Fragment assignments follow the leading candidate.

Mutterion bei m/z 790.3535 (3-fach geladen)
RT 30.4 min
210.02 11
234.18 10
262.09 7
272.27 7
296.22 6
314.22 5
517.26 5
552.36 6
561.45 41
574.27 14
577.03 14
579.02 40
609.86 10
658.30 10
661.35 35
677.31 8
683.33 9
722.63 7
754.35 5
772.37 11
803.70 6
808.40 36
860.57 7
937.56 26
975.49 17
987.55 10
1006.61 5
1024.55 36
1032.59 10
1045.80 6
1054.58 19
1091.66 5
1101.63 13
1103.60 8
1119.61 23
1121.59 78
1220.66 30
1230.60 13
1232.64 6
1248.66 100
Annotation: a2 = 234.18 | b2 = 262.09 | y2 = 272.27 | y4 = 517.26 | y10^2 = 561.45 | y5 = 574.27 | y6 = 661.35 | b14-H2O^2 = 772.37 | y7 = 808.40 | b7 = 860.57 | y8 = 937.56 | b8 = 975.49 | y9-H2O = 1006.61 | y9 = 1024.55 | b9 = 1032.59 | y19^2 = 1054.58 | b10-H2O = 1101.63 | y10-H2O = 1103.60 | b10 = 1119.61 | y10 = 1121.59 | b11-H2O = 1230.60 | y11-H2O = 1232.64 | b11 = 1248.66
Best match: NFALREEDGSEPSEFSGNMPR (near certain, 99%)
Mods: none | Monoisotopic mass: 2368.0390 Da | Explained intensity: 74% | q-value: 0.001

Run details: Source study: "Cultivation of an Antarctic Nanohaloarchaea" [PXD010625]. Recorded for this sample: run type: fraction series; organism: Candidatus Nanohaloarchaeum antarcticus with Halorubrum lacusprofundi (enrichment co-culture); material: cells (whole cell protein extract); extract: SDS-PAGE gel slice, in-gel trypsin digest; fraction: gel slice above 315 kDa. Proteins were subjected to digestion with trypsin. Spectra were acquired on Orbitrap Fusion Lumos. Fragment masses are of low resolution, good to about 0.5 m/z.